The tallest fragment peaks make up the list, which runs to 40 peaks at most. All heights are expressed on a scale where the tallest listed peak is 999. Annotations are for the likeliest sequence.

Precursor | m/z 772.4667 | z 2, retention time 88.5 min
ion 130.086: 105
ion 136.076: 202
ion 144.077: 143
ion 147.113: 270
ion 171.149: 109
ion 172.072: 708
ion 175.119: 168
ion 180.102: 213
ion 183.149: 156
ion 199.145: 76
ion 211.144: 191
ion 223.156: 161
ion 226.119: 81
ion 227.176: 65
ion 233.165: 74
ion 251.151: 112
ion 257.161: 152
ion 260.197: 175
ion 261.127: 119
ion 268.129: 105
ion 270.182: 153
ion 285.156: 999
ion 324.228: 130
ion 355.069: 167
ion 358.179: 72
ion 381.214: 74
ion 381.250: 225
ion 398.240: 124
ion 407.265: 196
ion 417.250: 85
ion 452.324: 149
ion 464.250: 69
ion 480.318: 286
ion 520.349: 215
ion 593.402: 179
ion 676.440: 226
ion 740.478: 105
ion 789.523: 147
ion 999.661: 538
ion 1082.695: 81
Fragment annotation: 147.113 (y1+ +K), 260.197 (y2+ +L), 407.265 (y3+ +F), 520.349 (y4+ +I), 676.440 (y6+ +GV), 789.523 (y7+ +L), 999.661 (y9+ +PL), 172.072 (b2+ +NG), 285.156 (b3+ +L), 398.240 (b4+ +L), 130.086 (y1-NH3+), 1082.695 (y10-CH4SO+), 268.129 (b3-NH3+), 381.214 (b4-NH3+), 144.077 (a2+), 257.161 (a3+), 183.149 (internal PL-CO), 211.144 (internal PL), 227.176 (internal LL), 261.127 (internal LM[Oxidation]), 270.182 (internal LGV), 324.228 (internal PLL), 358.179 (internal LM[Oxidation]P), 381.250 (internal PLLG), 417.250 (internal GVIF), 480.318 (internal PLLGV), 593.402 (internal PLLGVI)
Sequence: NGLLM[Oxidation]PLLGVIFLK
Match probability: 0.99
Close rivals: none
Calculated monoisotopic mass: 1542.9208 Da
Explained intensity: 78%
Bond coverage: 10 of 13
Source protein: Melanoma-associated antigen B1 (MAGEB1, P43366)
Measured neutral mass: 1542.919 Da

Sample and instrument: Species sampled: Homo sapiens. Enzymatic digestion was performed using trypsin. Fragmented by HCD.